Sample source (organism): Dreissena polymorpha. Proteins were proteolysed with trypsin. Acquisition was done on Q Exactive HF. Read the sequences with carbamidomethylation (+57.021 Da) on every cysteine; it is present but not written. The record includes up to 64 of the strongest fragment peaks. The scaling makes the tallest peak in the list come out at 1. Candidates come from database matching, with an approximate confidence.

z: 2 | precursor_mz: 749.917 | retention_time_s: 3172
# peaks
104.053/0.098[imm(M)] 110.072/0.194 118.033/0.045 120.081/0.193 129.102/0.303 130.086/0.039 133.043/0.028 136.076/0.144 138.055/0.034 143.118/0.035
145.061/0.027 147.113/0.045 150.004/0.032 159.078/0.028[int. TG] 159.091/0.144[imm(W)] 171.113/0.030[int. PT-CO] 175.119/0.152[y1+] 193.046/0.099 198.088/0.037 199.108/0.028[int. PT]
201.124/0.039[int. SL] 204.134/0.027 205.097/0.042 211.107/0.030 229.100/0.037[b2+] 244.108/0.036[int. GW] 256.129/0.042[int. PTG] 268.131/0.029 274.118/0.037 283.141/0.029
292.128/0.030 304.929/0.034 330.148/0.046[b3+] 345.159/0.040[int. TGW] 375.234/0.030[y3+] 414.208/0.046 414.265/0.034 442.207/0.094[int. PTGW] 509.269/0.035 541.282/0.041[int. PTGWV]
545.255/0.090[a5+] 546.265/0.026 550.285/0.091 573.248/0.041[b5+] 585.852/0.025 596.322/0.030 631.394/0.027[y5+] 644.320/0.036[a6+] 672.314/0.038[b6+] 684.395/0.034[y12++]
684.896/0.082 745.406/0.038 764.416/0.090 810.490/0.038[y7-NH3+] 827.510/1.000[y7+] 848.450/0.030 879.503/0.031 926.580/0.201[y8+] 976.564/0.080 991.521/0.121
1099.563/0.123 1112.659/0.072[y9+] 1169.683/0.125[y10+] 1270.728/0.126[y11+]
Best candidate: MPTGWVPVKQSLR
Match confidence: 99%
Formula: C68H111N19O17S
Calculated mass: 1497.8126 Da
Bond coverage: 9 of 12
Measured neutral mass: 1497.819 Da